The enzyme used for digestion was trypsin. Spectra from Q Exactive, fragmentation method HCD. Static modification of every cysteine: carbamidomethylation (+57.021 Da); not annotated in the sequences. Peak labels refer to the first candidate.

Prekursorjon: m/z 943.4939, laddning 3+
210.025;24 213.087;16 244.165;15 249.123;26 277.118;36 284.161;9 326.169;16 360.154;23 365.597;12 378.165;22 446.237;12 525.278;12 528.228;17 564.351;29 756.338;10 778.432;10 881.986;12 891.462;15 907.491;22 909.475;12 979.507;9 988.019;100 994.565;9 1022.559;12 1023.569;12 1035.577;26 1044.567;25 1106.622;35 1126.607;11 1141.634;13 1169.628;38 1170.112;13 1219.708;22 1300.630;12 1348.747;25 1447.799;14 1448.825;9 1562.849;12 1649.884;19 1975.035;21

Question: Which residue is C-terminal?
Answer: The residue is arginine (R).

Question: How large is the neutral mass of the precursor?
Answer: M = (m/z − 1.00728) × 3 = 2827.460 Da.

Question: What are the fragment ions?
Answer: 564.351 = y4 | 778.432 = y6 | 907.491 = y7 | 1035.577 = y8 | 1106.622 = y9 | 1219.708 = y10 | 1348.747 = y11 | 1447.799 = y12 | 1562.849 = y13 | 1649.884 = y14 | 881.986 = y15++ | 1975.035 = y17 | 988.019 = y17++ | 1044.567 = y18++ | 1169.628 = y20++ | 277.118 = b2 | 378.165 = b3 | 979.507 = y17-NH3++ | 360.154 = b3-H2O | 249.123 = a2 | 213.087 = int(PD) | 326.169 = int(LPD) | 528.228 = int(PDLSD)

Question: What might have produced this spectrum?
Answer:
1. FETLSYLPDLSDVELAKEVDYLLR: 99%

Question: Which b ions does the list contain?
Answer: b2 and b3.

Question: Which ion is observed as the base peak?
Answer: That peak, m/z 988.019, is y17++: the last 17 residues (PDLSDVELAKEVDYLLR), charge 2+.

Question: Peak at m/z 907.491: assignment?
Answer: Ion: y7. m/z: 907.491. Corresponds to the last 7 residues (EVDYLLR), charge 1+.

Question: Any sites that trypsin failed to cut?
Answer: 1, on the C-terminal side of K17.